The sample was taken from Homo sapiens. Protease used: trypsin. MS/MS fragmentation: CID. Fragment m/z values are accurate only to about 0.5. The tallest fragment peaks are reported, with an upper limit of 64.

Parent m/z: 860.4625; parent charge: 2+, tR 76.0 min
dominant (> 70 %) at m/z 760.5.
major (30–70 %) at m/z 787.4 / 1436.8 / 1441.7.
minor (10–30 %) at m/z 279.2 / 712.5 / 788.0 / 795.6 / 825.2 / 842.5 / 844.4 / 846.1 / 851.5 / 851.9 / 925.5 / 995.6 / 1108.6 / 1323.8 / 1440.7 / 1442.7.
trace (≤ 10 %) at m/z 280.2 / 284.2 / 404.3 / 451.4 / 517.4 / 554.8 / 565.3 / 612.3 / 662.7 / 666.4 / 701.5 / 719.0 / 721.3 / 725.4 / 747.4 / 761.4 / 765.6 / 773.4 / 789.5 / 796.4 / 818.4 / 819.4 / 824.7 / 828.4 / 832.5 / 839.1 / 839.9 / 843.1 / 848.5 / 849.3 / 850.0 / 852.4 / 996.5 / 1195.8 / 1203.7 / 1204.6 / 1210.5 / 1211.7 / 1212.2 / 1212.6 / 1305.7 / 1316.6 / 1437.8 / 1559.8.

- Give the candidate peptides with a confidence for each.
  [TMTpro]-VLYDAEISQIHQ - 0.99

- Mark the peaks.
  284.2,y(2)
612.3,y(5)
725.4,y(6)
925.5,y(8)
1203.7,y(10)
1316.6,y(11)
404.3,b(1)
517.4,b(2)
795.6,b(4)
995.6,b(6)
1108.6,b(7)
1195.8,b(8)
1323.8,b(9)
1436.8,b(10)
787.4,b(11)^2
848.5,b(5)-18
1305.7,b(9)-18
851.5,precursor-18^2
796.4,b(4)+i
996.5,b(6)+i
1204.6,y(10)+i
1437.8,b(10)+i

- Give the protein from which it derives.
  Keratin, type II cytoskeletal 2 epidermal (KRT2, P35908), residues 315 to 326.